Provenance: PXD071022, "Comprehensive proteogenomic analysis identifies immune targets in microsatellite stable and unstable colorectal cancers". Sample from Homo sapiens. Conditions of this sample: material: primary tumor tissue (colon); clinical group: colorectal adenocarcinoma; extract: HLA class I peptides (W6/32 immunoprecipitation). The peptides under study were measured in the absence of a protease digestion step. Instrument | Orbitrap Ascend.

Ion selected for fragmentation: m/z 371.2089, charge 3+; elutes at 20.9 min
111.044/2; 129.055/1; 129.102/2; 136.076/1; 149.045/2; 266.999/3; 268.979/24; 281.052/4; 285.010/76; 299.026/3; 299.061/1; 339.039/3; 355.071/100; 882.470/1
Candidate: TKDSTRLKY [low]
Peak assignments: 136.076 immonium Y, 882.470 y7